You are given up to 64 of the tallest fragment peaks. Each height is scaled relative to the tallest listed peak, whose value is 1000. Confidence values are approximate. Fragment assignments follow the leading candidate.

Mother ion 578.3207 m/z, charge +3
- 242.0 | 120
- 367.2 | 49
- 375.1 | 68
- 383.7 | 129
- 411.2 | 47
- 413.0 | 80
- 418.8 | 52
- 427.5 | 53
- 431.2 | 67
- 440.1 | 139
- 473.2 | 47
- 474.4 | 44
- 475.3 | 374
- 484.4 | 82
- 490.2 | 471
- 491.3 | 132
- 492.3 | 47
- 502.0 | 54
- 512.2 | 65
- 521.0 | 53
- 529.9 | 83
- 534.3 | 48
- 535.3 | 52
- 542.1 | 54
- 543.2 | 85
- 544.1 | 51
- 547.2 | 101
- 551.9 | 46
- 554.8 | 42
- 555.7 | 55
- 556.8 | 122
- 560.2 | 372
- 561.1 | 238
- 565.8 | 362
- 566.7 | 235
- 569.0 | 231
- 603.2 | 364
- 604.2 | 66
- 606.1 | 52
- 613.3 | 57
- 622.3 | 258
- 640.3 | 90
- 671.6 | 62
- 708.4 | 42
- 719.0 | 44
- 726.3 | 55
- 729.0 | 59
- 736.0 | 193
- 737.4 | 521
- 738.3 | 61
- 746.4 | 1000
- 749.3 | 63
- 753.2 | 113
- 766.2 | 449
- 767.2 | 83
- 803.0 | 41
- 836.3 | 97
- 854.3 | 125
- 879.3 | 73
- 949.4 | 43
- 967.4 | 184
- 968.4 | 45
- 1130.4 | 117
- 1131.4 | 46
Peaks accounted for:
  746.4 y13²⁺
  490.2 y4
  766.2 y6
  475.3 b10-H2O²⁺
  603.2 y5
  565.8 b11²⁺
  622.3 b12²⁺
  967.4 b10
  440.1 b5
  491.3 y4 iso1
  383.7 y6²⁺
  854.3 b9
  556.8 b11-H2O²⁺
  242.0 b3
  1130.4 b11
  753.2 b8
  547.2 y9²⁺
  836.3 b9-H2O
  640.3 b7
  767.2 y6 iso1
  484.4 b10²⁺
  879.3 y7
  375.1 y3
  604.2 y5 iso1
  749.3 y6-NH3
  613.3 b12-H2O²⁺
  473.2 y4-NH3
  1131.4 b11 iso1
  968.4 b10 iso1
  803.0 y14²⁺
Suggested sequence: AGLPTSLLTLYLDNNK, probability 0.99
Modifications: none | Calculated monoisotopic mass: 1731.9407 Da | Mass error: -0.2 ppm | Explained intensity: 62% | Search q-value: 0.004 | Species: Mus musculus | Observed mass: 1731.940 Da | Termini: one end was not made by the enzyme | Order not fixed by the main ion series: A1-G2, P4-T5, S6-L7, N14-K16

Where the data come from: The sample material stems from Mus musculus. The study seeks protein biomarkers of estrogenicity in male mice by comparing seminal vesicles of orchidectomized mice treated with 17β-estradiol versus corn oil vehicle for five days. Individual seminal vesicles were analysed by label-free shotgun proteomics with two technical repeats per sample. Seminal vesicles lysed in 8 M urea/ammonium bicarbonate, reduced, alkylated, trypsin digested; nanoLC (EASY-Spray PepMap C18, 2 h gradient) DDA on LTQ Orbitrap Velos Pro, CID MS/MS in ion trap; label-free quantification. Recorded for this sample: strain: CD-1; material: seminal vesicle; health: orchidectomized; treatment: vehicle (corn oil); time: 5 days daily injection, 24 h after last dose. Digestion of the proteins employed trypsin. Instrument for these spectra: LTQ Orbitrap Velos. Expect fragment mass errors of up to 0.5 m/z.